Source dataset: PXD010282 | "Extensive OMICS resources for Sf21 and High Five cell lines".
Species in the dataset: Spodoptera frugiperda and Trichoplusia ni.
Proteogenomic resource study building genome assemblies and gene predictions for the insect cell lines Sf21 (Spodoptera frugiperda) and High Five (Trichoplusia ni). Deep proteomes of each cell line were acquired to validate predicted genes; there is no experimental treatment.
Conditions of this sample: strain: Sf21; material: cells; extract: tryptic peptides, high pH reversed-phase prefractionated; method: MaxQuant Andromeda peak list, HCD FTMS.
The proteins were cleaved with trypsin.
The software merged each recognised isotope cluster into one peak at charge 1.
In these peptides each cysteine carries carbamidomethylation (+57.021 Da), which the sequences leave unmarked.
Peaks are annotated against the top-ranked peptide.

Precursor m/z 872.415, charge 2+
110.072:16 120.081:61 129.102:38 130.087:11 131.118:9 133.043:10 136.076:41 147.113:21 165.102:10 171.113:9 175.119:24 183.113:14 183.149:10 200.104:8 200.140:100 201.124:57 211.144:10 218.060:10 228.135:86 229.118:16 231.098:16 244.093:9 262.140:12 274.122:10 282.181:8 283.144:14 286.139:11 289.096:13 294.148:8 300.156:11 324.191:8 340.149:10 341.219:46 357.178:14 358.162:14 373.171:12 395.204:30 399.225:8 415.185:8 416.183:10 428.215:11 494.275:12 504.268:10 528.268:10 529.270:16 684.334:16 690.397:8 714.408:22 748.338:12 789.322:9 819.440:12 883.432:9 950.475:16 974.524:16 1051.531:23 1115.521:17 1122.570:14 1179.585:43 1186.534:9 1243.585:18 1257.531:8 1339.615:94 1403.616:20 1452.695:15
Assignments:
175.119: y1
395.204: y3
494.275: y4
883.432: y7
1115.521: y9
1243.585: y11
1403.616: y12
228.135: b2
341.219: b3
690.397: y6-CH4SO
819.440: y7-CH4SO
950.475: y8-CH4SO
1051.531: y9-CH4SO
1122.570: y10-CH4SO
1179.585: y11-CH4SO
1339.615: y12-CH4SO
1452.695: y13-CH4SO
324.191: b3-NH3
200.140: a2
289.096: int CGA
133.043: imm. C(cam)
136.076: imm. Y
Proposed peptide: NLICGATMEM[Oxidation]IVGYR 0.85; alternatively NLICGATM[Oxidation]EMIVGYR 0.10
PTMs: oxidation on M10; Chemical formula: C73H122N20O23S3; Calculated monoisotopic mass: 1742.8154 Da; Intensity explained: 52%; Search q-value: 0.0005